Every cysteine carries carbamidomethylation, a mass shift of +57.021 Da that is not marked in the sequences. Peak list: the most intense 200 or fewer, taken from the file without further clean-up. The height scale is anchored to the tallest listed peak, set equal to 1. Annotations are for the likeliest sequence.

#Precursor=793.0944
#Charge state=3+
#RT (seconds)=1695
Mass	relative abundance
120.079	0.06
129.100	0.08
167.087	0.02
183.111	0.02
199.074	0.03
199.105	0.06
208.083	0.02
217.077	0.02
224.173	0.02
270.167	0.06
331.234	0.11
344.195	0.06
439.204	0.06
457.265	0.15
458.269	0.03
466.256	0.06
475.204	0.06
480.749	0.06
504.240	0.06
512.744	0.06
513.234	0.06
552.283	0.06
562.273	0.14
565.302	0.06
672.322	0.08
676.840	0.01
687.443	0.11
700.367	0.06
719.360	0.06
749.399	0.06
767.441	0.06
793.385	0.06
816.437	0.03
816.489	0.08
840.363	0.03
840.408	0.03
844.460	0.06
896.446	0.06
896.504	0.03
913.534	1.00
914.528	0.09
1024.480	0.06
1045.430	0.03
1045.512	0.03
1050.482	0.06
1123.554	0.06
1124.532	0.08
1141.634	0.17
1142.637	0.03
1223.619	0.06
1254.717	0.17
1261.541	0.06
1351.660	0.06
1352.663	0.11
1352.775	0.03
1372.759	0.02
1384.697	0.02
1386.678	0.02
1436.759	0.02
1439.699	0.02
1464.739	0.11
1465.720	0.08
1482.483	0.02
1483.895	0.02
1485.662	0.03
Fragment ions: y3 at 331.234, y7 at 687.443, y8 at 816.489, y9 at 913.534, y9²⁺ at 457.265, y11 at 1141.634, y12 at 1254.717, b3 at 439.204, b4 at 552.283, b8 at 1024.480, b8²⁺ at 512.744, b9 at 1123.554, b9²⁺ at 562.273, b11 at 1351.660, b12 at 1464.739, y9-NH3 at 896.504, b8-NH3²⁺ at 504.240, y11 iso1 at 1142.637
Best candidate: M[Oxidation]KYIQTDQVLDIPEGVTVAIK
Match confidence: firm
Calculated mass: 2376.2610 Da
Matched intensity: 54%
Neutral mass: 2376.261 Da
Order taken from the database: M1-Y3, Q5-Q8, G15-V18, A19-K21

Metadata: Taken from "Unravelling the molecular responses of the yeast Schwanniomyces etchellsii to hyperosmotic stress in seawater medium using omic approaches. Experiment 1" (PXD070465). Sample conditions: organism: Schwanniomyces etchellsii; strain: CECT 11406; material: yeast cells. Proteins were subjected to digestion with trypsin. Instrument used: TripleTOF 6600+.